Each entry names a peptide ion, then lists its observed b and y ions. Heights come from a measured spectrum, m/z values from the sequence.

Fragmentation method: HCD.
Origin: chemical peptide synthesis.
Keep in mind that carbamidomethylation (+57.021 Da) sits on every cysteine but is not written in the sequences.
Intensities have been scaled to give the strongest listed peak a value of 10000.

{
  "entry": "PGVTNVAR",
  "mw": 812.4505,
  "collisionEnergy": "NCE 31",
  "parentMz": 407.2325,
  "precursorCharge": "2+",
  "peakList": [[155.081, 6255, "b2"], [175.119, 1508, "y1"], [246.156, 961, "y2"], [254.150, 2175, "b3"], [280.661, 49, "y5++"], [330.195, 95, "y6++"], [345.224, 762, "y3"], [355.198, 382, "b4"], [459.267, 1976, "y4"], [469.241, 218, "b5"], [560.315, 6577, "y5"], [568.309, 179, "b6"], [639.346, 86, "b7"], [659.383, 3274, "y6"], [716.405, 10000, "y7"]]
}

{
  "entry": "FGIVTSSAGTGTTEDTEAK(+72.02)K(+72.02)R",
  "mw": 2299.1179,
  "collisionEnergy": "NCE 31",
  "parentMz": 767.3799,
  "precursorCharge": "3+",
  "peakList": [[175.119, 5396, "y1"], [205.097, 2469, "b2"], [288.179, 330, "y3++"], [318.181, 7168, "b3"], [323.698, 794, "y4++"], [375.235, 5562, "y2"], [388.219, 280, "y5++"], [417.250, 718, "b4"], [518.297, 1074, "b5"], [575.351, 5884, "y3"], [605.329, 126, "b6"], [646.388, 10000, "y4"], [692.361, 334, "b7"], [763.398, 451, "b8"], [775.431, 5527, "y5"], [820.420, 1066, "b9"], [876.479, 4011, "y6"], [891.921, 536, "y16++"], [963.452, 200, "b19++"], [978.489, 193, "b11"], [991.505, 6055, "y7"], [1079.537, 93, "b12"], [1120.548, 3103, "y8"], [1221.596, 1769, "y9"], [1379.665, 848, "y11"], [1537.734, 53, "y13"]]
}

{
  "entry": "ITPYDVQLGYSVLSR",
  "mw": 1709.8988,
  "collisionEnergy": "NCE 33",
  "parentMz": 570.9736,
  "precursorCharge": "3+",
  "peakList": [[175.119, 3997, "y1"], [215.139, 5405, "b2"], [262.151, 1609, "y2"], [312.192, 387, "b3"], [375.235, 3330, "y3"], [474.303, 2888, "y4"], [561.336, 6958, "y5"], [590.282, 1000, "b5"], [689.350, 829, "b6"], [724.399, 4316, "y6"], [781.420, 10000, "y7"], [817.409, 722, "b7"], [894.504, 4912, "y8"], [1022.563, 1864, "y9"], [1121.631, 515, "y10"], [1236.658, 1088, "y11"]]
}

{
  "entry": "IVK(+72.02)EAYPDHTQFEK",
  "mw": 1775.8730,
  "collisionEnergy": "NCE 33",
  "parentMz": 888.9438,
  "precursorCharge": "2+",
  "peakList": [[147.113, 771, "y1"], [213.160, 641, "b2"], [276.155, 455, "y2"], [413.276, 3081, "b3"], [423.224, 571, "y3"], [501.238, 600, "y8++"], [542.318, 1020, "b4"], [551.282, 504, "y4"], [613.356, 819, "b5"], [652.330, 1462, "y5"], [782.868, 1055, "y12++"], [789.389, 2715, "y6"], [904.416, 564, "y7"], [1001.469, 10000, "y8"], [1164.532, 2764, "y9"], [1235.569, 2915, "y10"], [1364.612, 2703, "y11"], [1564.728, 1561, "y12"]]
}

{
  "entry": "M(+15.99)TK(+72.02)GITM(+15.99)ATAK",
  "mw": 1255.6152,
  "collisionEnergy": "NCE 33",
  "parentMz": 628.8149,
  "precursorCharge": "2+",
  "peakList": [[147.113, 10000, "y1"], [218.150, 2534, "y2"], [249.090, 3054, "b2"], [319.198, 2507, "y3"], [390.235, 2671, "y4"], [434.201, 167, "b7++"], [449.206, 2263, "b3"], [504.773, 881, "y9++"], [506.228, 800, "b4"], [537.270, 1656, "y5"], [619.312, 392, "b5"], [638.318, 5000, "y6"], [751.402, 1439, "y7"], [808.423, 6802, "y8"], [938.432, 218, "b8"], [1008.539, 1497, "y9"]]
}